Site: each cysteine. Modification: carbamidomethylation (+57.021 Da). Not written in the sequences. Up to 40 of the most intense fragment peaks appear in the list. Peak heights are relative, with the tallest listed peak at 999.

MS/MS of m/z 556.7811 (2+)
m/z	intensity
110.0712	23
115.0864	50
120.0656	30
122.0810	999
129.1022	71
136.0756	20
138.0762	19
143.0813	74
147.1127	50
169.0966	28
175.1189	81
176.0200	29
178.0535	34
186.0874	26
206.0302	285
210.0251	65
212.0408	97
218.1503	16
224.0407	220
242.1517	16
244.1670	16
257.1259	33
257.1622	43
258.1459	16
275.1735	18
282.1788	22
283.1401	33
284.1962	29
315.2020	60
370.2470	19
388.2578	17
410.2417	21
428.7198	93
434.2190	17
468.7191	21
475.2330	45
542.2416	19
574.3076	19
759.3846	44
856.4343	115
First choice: AANPGQVCPAK - 99%
Modified residues: only the fixed ones | Molecular formula: C46H77N15O15S | Explained intensity: 25% | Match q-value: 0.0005 | Termini: one end was not made by the enzyme | Stretches of unproven order: G5-Q6
Ions assigned: 115.0864 = a2, 129.1022 = y1-H2O, 143.0813 = b2, 147.1127 = y1, 218.1503 = y2, 257.1259 = b3, 283.1401 = ANP internal, 315.2020 = y3, 428.7198 = y8++, 475.2330 = y4, 542.2416 = PGQVC internal, 574.3076 = y5, 759.3846 = y7, 856.4343 = y8

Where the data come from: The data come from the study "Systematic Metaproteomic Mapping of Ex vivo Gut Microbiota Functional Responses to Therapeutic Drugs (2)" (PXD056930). Experimental condition: organism: human gut metagenome; material: feces (ex vivo cultured gut microbiota). The protease here was trypsin. These are HCD spectra acquired on Orbitrap Exploris 480.